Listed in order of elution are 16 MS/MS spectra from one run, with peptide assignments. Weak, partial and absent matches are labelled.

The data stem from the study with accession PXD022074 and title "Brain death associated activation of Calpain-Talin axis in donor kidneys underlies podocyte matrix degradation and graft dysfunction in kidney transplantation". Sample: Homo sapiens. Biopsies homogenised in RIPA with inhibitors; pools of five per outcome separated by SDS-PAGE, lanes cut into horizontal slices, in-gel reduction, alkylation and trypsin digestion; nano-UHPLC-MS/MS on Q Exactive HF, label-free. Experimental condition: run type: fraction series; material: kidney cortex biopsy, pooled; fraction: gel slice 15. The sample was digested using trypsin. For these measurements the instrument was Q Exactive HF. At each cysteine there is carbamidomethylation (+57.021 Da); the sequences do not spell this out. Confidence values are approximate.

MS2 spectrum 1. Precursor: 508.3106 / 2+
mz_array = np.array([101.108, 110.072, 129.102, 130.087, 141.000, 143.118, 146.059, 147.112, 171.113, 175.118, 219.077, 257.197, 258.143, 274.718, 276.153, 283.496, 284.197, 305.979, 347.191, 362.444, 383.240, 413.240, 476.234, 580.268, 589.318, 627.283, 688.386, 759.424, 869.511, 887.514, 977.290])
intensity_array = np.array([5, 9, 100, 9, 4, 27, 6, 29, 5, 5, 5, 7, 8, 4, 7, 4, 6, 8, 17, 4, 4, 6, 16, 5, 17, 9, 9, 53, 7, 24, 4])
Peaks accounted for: y1 = 147.112, y2 = 276.153, y3 = 347.191, y4 = 476.234, y5 = 589.318, y6 = 688.386, y7 = 759.424, y8 = 887.514, b2 = 257.197, b8 = 869.511, y1-18 = 129.102, y1-17 = 130.087, y2-18 = 258.143, a1 = 101.108, AV-28 internal = 143.118, AV internal = 171.113, AVI internal = 284.197, AVIE internal = 413.240
Sequence: KKAVIEAEK
Confidence: secure, 99%
PTMs: none
Calculated monoisotopic mass: 1014.6073 Da
Mass error: -0.7 ppm
From protein: Erlin-1 (ERLIN1, O75477)
Observed mass: 1014.607 Da
Order not shown by the fragments: none

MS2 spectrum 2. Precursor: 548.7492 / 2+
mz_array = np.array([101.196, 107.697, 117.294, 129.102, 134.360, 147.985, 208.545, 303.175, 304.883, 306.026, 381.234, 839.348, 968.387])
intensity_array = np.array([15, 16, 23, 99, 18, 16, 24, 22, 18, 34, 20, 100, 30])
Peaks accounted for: y3 = 303.175, y7 = 839.348, y8 = 968.387
Sequence: KEYEEDGAR
Confidence: probable, 90%
PTMs: none
Calculated monoisotopic mass: 1095.4833 Da
Mass error: +0.5 ppm
From protein: Alpha-centractin (ACTR1A, P61163)
Observed mass: 1095.484 Da
Order not shown by the fragments: Y3-D6, G7-R9

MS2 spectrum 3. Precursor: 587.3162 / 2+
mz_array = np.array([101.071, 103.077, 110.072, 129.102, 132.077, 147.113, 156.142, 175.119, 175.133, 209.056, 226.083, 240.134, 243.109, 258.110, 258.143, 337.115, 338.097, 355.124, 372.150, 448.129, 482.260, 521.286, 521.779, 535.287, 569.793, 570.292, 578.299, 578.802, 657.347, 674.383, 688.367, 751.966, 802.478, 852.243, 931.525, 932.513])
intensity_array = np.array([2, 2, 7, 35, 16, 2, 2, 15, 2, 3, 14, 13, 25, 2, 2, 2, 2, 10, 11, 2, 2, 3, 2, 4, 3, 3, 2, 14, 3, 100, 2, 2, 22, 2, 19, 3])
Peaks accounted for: y1 = 175.119, y6 = 674.383, y7 = 802.478, y8 = 931.525, b2 = 243.109, b3 = 372.150, y9-18^2 = 521.286, y9-17^2 = 521.779, b2-17 = 226.083, b3-17 = 355.124, p-17^2 = 578.802, EK-18 internal = 240.134, QE internal = 258.110, EK internal = 258.143, immonium Q = 101.071
Sequence: NQEKPSTLTR
Confidence: probable, 90%
PTMs: none
Calculated monoisotopic mass: 1172.6149 Da
Mass error: +2.5 ppm
From protein: Ceramide synthase 6 (CERS6, Q6ZMG9)
Observed mass: 1172.618 Da
Order not shown by the fragments: N1-Q2, P5-T9

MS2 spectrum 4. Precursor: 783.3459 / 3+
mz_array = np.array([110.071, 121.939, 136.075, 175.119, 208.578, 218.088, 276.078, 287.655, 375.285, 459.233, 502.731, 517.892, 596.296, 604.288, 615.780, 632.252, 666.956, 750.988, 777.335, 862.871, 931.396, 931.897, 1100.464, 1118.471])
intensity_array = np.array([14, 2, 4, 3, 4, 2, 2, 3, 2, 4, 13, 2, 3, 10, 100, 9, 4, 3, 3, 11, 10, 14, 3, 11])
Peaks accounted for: y1 = 175.119, y5 = 604.288, y8^2 = 502.731, y10^2 = 615.780, y13^2 = 777.335, y15^2 = 862.871, y16^2 = 931.396, y17^3 = 666.956, b10 = 1118.471, b10-18 = 1100.464, immonium H = 110.071, immonium Y = 136.075, y16^2 M+1 = 931.897
Sequence: VSYHHGNHADPEERDCPTAR
Confidence: probable, 90%
PTMs: only the fixed ones
Calculated monoisotopic mass: 2347.0148 Da
Mass error: +0.4 ppm
From protein: Peroxisomal sarcosine oxidase (PIPOX, Q9P0Z9)
Observed mass: 2347.016 Da
Order not shown by the fragments: V1-Y3, G6-N7, H8-D10, P11-E12, E13-D15, C16-A19

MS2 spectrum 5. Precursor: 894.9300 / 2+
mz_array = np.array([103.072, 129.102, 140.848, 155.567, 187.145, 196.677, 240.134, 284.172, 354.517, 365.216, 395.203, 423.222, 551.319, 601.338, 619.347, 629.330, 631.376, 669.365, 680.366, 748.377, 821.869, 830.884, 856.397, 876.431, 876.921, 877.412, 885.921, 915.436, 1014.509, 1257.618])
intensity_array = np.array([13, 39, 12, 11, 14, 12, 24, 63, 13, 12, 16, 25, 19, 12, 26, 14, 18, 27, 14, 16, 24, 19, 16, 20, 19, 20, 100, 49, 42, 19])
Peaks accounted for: y2 = 284.172, y5 = 669.365, y7 = 915.436, y8 = 1014.509, y10 = 1257.618, b14^2 = 821.869, y1-18 = 129.102, y3-18 = 395.203, b8-18 = 856.397, p-18^2 = 885.921
Sequence: ESESVDKVMDQKEHK
Confidence: probable, 90%
PTMs: none
Calculated monoisotopic mass: 1787.8360 Da
Mass error: +5.3 ppm
From protein: Heterogeneous nuclear ribonucleoprotein D0 (HNRNPD, Q14103)
Observed mass: 1787.845 Da
Order not shown by the fragments: E1-V5, D6-K7, M9-D10, Q11-E13

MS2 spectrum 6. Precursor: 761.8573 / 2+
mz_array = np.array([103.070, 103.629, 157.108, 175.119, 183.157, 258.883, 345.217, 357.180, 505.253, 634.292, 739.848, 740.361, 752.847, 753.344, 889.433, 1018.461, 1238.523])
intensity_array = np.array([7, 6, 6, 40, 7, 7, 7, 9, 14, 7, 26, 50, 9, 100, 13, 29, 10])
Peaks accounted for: y1 = 175.119, y4 = 505.253, y5 = 634.292, b8 = 1018.461, y1-18 = 157.108, p-18^2 = 752.847, p-17^2 = 753.344
Sequence: RQLTCTEEMAQR
Confidence: probable, 90%
PTMs: only the fixed ones
Calculated monoisotopic mass: 1521.7028 Da
Mass error: -1.8 ppm
From protein: Na(+)/H(+) exchange regulatory cofactor NHE-RF2 (NHERF2, Q15599)
Observed mass: 1521.700 Da
Order not shown by the fragments: R1-E7, M9-Q11

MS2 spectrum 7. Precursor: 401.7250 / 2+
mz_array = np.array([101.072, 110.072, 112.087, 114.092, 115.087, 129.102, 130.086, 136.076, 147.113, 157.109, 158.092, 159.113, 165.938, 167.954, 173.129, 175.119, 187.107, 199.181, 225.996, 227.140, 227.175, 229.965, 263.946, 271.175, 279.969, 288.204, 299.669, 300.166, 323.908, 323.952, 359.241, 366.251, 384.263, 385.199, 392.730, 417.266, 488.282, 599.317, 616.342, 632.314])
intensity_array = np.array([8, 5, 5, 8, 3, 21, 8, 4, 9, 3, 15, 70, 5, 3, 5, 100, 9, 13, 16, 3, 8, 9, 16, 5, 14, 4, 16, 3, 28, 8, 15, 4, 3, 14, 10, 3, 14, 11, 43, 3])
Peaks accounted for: y1 = 175.119, y2 = 288.204, y3 = 359.241, y4 = 488.282, y5 = 616.342, b2 = 187.107, y1-18 = 157.109, y1-17 = 158.092, y2-17 = 271.175, y5-17 = 599.317, y5-18^2 = 299.669, a2 = 159.113, immonium Q = 101.072, immonium R-17 = 112.087
Sequence: SVQEALR
Confidence: secure, 99%
PTMs: none
Calculated monoisotopic mass: 801.4345 Da
Mass error: +1.2 ppm
From protein: Ketohexokinase (KHK, P50053)
Observed mass: 801.435 Da
Order not shown by the fragments: S1-V2

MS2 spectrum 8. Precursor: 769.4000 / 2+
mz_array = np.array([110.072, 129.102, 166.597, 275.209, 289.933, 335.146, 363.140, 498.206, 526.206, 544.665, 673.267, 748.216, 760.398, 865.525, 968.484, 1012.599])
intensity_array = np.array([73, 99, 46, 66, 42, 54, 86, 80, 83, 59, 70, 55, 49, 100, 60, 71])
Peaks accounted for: y2 = 275.209, y7 = 865.525, y8 = 1012.599, b4 = 363.140, b5 = 526.206, b6 = 673.267, y1-18 = 129.102, a4 = 335.146, a5 = 498.206, p-18^2 = 760.398, immonium H = 110.072
Sequence: [Gln->pyro-Glu]-QGGHYFPKDHLKK
Confidence: probable, 90%
PTMs: cyclisation to pyroglutamate on the N-terminus
Calculated monoisotopic mass: 1536.7837 Da
Mass error: +1.1 ppm
From protein: Glycine amidinotransferase, mitochondrial (GATM, P50440)
Observed mass: 1536.785 Da
Order not shown by the fragments: Q1-H4, P7-L11

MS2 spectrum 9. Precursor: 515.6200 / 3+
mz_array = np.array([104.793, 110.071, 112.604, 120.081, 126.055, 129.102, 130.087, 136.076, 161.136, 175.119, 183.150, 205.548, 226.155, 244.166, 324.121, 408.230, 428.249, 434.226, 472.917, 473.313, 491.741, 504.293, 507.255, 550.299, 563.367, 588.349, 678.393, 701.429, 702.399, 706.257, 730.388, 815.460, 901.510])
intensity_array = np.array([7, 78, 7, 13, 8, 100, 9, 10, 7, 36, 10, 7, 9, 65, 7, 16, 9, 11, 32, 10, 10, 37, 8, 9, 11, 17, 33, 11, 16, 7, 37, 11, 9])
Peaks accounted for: y4 = 563.367, y5 = 678.393, y6 = 815.460, y6^2 = 408.230, b4 = 504.293, b6 = 730.388, b7^2 = 434.226, b8^2 = 491.741, y1-18 = 129.102, y1-17 = 130.087, immonium H = 110.071, immonium F = 120.081
Sequence: RIFSPEHDIFRK
Confidence: probable, 90%
PTMs: none
Calculated monoisotopic mass: 1543.8259 Da
Mass error: +7.9 ppm
From protein: Long-chain specific acyl-CoA dehydrogenase, mitochondrial (ACADL, P28330)
Observed mass: 1543.838 Da
Order not shown by the fragments: R1-S4, P5-E6, I9-K12

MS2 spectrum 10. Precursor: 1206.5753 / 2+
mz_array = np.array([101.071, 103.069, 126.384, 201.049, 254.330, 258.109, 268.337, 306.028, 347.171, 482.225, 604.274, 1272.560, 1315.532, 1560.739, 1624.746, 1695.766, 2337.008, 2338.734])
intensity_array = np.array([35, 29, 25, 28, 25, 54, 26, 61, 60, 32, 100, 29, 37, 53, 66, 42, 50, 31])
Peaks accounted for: y11 = 1315.532, y14 = 1624.746, y15 = 1695.766, b3 = 347.171, b5 = 604.274, y14-64 = 1560.739, immonium Q = 101.071
Sequence: FAQEQIAPLVSTM[Oxidation]DENSKMEK
Confidence: uncertain, 50%
Next best: FAQEQIAPLVSTMDENSKM[Oxidation]EK [uncertain, 40%]
From protein: Short/branched chain specific acyl-CoA dehydrogenase, mitochondrial (ACADSB, P45954)
Observed mass: 2411.136 Da

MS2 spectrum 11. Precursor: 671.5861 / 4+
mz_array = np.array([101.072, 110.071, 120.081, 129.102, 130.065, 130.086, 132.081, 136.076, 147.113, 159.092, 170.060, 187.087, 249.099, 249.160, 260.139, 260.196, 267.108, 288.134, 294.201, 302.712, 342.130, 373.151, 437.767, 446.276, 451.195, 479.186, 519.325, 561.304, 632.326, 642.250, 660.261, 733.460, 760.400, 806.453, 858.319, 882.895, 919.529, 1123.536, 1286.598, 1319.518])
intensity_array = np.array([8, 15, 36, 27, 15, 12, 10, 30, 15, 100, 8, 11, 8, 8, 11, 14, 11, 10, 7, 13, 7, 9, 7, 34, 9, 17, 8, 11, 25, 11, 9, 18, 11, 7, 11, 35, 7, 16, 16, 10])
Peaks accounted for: y1 = 147.113, y2 = 260.196, y3 = 446.276, y4 = 561.304, y6 = 760.400, y9 = 1123.536, y10 = 1286.598, y14^2 = 882.895, b2^2 = 129.102, b4 = 519.325, b6 = 733.460, b7 = 919.529, y1-17 = 130.086, EH-18 internal = 249.099, TW-28 internal = 260.139, EH internal = 267.108, TW internal = 288.134, PDE internal = 342.130, ADW internal = 373.151, PDEH internal = 479.186, PDEHY internal = 642.250, immonium Q = 101.072, immonium H = 110.071, immonium F = 120.081, immonium Y = 136.076, immonium W = 159.092
Sequence: KKVYITWPDEHYSEFQADWLK
Confidence: secure, 99%
PTMs: none
Calculated monoisotopic mass: 2682.3118 Da
Mass error: +1.3 ppm
From protein: Gamma-butyrobetaine dioxygenase (BBOX1, O75936)
Observed mass: 2682.315 Da
Order not shown by the fragments: V3-Y4, I5-T6, P8-H11, S13-F15, Q16-A17

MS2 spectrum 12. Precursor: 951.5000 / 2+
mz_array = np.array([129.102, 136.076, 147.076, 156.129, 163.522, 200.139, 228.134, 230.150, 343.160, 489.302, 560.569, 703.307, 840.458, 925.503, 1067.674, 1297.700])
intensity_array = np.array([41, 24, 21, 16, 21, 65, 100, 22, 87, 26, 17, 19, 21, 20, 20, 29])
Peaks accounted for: y1 = 147.076, y4 = 489.302, y8 = 925.503, y12 = 1297.700, b2 = 228.134, b3 = 343.160, a2 = 200.139, TK internal = 230.150, immonium Y = 136.076
Sequence: NLDYVATSIHEAVTKIQ
Confidence: probable, 90%
PTMs: none
Calculated monoisotopic mass: 1900.9894 Da
Mass error: -2.1 ppm
From protein: Aspartate aminotransferase, cytoplasmic (GOT1, P17174)
Observed mass: 1900.985 Da
Order not shown by the fragments: N1-L2, Y4-V5, A6-I9, H10-V13, T14-I16

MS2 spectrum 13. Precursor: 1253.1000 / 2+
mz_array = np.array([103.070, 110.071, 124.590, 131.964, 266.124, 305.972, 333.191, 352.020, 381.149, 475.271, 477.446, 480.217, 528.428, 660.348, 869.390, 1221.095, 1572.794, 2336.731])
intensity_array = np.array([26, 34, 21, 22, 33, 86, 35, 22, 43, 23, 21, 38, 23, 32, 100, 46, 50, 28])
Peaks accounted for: y2 = 333.191, y4 = 475.271, y6 = 660.348, b2 = 266.124, b3 = 381.149, b4 = 480.217, b7 = 869.390, p-64^2 = 1221.095, immonium H = 110.071
Sequence: HQDVFNQPTLNSFM[Oxidation]GLGQAAWK
Confidence: probable, 90%
PTMs: oxidation on M14
Calculated monoisotopic mass: 2504.1907 Da
Mass error: -2.1 ppm
From protein: Fumarylacetoacetase (FAH, P16930)
Observed mass: 2504.185 Da
Order not shown by the fragments: H1-Q2, F5-Q7, P8-L16, G17-Q18, W21-K22

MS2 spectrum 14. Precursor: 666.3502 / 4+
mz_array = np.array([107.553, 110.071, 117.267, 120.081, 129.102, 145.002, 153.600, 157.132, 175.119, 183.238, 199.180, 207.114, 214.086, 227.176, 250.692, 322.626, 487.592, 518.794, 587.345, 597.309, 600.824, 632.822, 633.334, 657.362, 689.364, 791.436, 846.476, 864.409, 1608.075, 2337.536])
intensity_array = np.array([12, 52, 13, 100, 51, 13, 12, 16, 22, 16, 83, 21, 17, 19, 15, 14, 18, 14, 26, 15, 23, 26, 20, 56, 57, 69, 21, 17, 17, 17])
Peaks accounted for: y1 = 175.119, y5 = 587.345, y7 = 846.476, y10^2 = 597.309, y11^2 = 632.822, y12^2 = 689.364, b2 = 227.176, b7 = 791.436, y11-64^2 = 600.824, y12-64^2 = 657.362, a2 = 199.180, immonium H = 110.071, immonium F = 120.081
Sequence: LLVEHQAISFM[Oxidation]LAEM[Oxidation]AMKVELAR
Confidence: favoured, 75%
Next best: LLVEHQAISFM[Oxidation]LAEMAM[Oxidation]KVELAR [outside chance, 10%]
From protein: Medium-chain specific acyl-CoA dehydrogenase, mitochondrial (ACADM, P11310)
Observed mass: 2661.372 Da

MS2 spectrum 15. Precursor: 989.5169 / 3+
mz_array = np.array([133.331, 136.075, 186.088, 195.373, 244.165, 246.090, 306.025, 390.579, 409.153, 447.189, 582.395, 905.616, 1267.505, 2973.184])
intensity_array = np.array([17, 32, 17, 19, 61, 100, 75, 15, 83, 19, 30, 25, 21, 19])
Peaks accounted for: y2 = 244.165, y5 = 582.395, y8 = 905.616, b2 = 246.090, b3 = 409.153, GQ internal = 186.088, PGYE internal = 447.189, immonium Y = 136.075
Sequence: MNYIGQFLPGYEAPAFM[Oxidation]DPLLPKLPK
Confidence: uncertain, 60%
Next best: none of these [uncertain, 40%]
Observed mass: 2965.529 Da

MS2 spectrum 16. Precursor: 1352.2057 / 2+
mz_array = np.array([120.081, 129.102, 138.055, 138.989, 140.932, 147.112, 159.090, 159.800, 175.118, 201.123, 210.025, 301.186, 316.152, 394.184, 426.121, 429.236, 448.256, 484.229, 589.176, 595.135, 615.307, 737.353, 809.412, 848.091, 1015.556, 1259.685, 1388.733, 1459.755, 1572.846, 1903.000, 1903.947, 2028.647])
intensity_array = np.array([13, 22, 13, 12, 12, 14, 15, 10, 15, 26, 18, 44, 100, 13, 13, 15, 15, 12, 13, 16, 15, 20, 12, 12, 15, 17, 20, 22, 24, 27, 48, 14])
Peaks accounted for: y1 = 147.112, y3 = 301.186, y4 = 448.256, y9 = 1015.556, y11 = 1259.685, y12 = 1388.733, y13 = 1459.755, y14 = 1572.846, y17 = 1903.000, b2 = 201.123, b3 = 316.152, b4 = 429.236, b5 = 615.307, y1-18 = 129.102, immonium F = 120.081, immonium W = 159.090
Sequence: SIDIWSVGCILAEMLSNRPIFPGK
Confidence: secure, 99%
PTMs: only the fixed ones
Calculated monoisotopic mass: 2702.3924 Da
Mass error: +1.6 ppm
Observed mass: 2702.397 Da
Order not shown by the fragments: S1-I2, S6-V7, G8-I10, M14-L15, S16-I20, P22-G23